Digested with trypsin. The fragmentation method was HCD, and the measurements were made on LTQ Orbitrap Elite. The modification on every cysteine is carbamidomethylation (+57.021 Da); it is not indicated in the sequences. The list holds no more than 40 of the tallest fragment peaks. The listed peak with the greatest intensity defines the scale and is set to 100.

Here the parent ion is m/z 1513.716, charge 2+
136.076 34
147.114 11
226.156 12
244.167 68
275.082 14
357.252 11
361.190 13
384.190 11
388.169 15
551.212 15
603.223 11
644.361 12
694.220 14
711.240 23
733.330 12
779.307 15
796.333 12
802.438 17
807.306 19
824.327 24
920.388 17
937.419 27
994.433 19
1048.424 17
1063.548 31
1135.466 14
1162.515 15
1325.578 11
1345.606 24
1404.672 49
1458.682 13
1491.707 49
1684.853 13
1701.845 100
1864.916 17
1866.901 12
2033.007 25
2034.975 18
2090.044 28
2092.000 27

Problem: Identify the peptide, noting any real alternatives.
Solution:
  ADYSNCLLGPAYPISPEDNFGTTADIPK (99%)

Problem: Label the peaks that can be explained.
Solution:
ion	m/z
Imm-Y	136.076
y1	147.114
y2-H2O	226.156
y2	244.167
internal-NC	275.082
y3	357.252
internal-NCL	388.169
b5	551.212
y6	644.361
b6-NH3	694.220
b6	711.240
a7	796.333
y8	802.438
b7-NH3	807.306
b7	824.327
b8-NH3	920.388
b8	937.419
b9	994.433
y10	1063.548
b11	1162.515
b12	1325.578
y13	1404.672
y14	1491.707
y16	1701.845
y17	1864.916
y19	2033.007
y20	2090.044

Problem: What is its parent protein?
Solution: Protein SUR7 (SUR7, Q5A4M8), residues 66 to 93.

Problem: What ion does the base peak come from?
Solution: m/z 1701.845 is due to y16, that is, the last 16 residues (PISPEDNFGTTADIPK), charge 1+.

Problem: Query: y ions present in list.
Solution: y1, y2, y3, y6, y8, y10, y13, y14, y16, y17, y19 and y20.